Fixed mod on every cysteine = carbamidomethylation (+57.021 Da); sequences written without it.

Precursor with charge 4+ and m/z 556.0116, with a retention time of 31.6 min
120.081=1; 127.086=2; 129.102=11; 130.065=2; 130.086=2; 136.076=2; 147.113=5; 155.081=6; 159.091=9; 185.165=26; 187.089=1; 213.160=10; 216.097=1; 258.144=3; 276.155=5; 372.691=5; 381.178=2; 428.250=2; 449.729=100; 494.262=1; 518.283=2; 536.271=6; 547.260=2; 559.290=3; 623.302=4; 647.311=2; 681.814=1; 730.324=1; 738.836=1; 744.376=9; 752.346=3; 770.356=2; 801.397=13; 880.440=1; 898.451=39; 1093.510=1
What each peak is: 129.10 = y(1)-18, 130.09 = y(1)-17, 136.08 = imm Y, 147.11 = y(1), 159.09 = imm W, 258.14 = y(2)-18, 276.16 = y(2), 428.25 = b(4), 536.27 = y(4), 547.26 = y(9)(2+), 559.29 = b(5), 681.81 = y(12)(2+), 730.32 = y(13)-17(2+), 738.84 = y(13)(2+), 1093.51 = y(9)
Plausible peptides:
- KLGEMWNN[Ammonia-loss]TAADDKQPYEK | speculative, 30%
- KLGEMWN[Ammonia-loss]NTAADDKQPYEK | speculative, 5%
Positional isomers that this scan does not fully resolve.
Observed mass: 2220.017 Da

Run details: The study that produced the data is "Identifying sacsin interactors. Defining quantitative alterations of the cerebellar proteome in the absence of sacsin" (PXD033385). Organisms in this study: Homo sapiens and Mus musculus. Experimental condition: strain: C57BL/6; material: cerebellum; genotype: wild type; extract: whole tissue lysate (8 M urea); method: Orbitrap Exploris 480. Proteins were proteolysed with trypsin. Fragmentation used: HCD.